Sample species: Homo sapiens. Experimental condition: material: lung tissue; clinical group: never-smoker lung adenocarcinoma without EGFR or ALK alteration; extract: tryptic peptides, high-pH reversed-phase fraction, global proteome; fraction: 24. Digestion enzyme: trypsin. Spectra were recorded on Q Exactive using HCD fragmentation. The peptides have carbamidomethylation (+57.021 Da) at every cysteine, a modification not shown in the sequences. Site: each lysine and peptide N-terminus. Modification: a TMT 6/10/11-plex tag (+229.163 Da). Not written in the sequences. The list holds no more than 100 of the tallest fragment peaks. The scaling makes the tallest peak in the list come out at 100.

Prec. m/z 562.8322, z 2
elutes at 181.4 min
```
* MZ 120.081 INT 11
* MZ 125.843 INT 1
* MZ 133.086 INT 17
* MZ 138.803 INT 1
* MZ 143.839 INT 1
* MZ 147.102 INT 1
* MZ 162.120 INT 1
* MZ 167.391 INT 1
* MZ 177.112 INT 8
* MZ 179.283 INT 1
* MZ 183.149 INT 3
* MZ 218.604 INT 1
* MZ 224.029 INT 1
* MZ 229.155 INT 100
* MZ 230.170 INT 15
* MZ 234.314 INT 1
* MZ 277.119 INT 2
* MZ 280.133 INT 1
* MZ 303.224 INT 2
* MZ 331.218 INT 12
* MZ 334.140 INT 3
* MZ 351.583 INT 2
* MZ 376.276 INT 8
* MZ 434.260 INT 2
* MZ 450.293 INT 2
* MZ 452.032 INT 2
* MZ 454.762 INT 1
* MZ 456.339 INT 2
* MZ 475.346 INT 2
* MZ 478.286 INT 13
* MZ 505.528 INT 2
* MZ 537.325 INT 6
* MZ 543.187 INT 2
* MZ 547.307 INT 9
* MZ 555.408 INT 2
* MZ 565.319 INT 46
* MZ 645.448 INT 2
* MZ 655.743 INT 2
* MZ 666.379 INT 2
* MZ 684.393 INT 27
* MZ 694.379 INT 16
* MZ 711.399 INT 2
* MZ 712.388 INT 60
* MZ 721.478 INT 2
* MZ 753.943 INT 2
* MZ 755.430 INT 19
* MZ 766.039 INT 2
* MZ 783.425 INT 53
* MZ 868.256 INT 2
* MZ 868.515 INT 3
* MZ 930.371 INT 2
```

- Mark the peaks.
  y2 +PL at 229.155, b1 +T at 331.218, b2 +F at 478.286, b3 +S at 565.319, b4 +F at 712.388, b5 +A at 783.425, b3-18 at 547.307, b4-18 at 694.379, a1 at 303.224, a2 at 450.293, a3 at 537.325, a4 at 684.393, a5 at 755.430, imm F at 120.081, intact tag at 230.170

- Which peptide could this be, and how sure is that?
  TFSFAIPL, 0.98

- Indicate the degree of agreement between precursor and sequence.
  Calculation gives m/z 562.8313, hence an error of +1.6 ppm.

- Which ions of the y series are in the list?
  y2.

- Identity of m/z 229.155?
  That's y2 at m/z 229.155, in other words the last 2 residues (PL), charge 1+.

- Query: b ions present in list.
  b1, b2, b3, b4 and b5.